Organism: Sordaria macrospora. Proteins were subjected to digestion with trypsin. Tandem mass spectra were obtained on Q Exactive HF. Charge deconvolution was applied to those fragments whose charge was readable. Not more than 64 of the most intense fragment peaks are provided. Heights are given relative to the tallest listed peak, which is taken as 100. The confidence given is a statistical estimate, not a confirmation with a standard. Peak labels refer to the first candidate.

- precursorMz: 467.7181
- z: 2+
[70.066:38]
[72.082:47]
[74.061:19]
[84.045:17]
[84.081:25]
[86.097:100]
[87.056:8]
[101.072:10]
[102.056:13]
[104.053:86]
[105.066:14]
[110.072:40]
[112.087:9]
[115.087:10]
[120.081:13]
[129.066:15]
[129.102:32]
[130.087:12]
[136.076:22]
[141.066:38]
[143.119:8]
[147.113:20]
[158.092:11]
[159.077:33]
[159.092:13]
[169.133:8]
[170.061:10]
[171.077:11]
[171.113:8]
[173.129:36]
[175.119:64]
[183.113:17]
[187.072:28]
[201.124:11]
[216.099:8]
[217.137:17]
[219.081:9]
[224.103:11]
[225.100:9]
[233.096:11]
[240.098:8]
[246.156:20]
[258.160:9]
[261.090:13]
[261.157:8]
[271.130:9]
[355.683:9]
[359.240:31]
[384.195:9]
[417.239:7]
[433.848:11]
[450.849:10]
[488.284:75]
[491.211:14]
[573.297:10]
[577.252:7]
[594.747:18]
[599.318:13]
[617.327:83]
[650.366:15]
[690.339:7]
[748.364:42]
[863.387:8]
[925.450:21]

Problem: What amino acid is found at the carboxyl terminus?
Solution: That is arginine (R).

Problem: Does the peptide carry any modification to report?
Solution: The answer is no.

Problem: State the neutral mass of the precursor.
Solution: Neutral mass: 933.422 Da; formula: (m/z − 1.00728) × 2.

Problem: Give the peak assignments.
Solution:
* 175.119 = y1
* 246.156 = y2
* 359.240 = y3
* 488.284 = y4
* 617.327 = y5
* 748.364 = y6
* 863.387 = y7
* 187.072 = b2
* 158.092 = y1-NH3
* 599.318 = y5-H2O
* 159.077 = a2
* 233.096 = int ME-CO
* 261.090 = int ME
* 84.045 = imm. E-H2O
* 86.097 = imm. L/I
* 102.056 = imm. E
* 104.053 = imm. M
* 112.087 = imm. R-NH3

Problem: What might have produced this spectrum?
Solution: ADMEEIAR (0.99)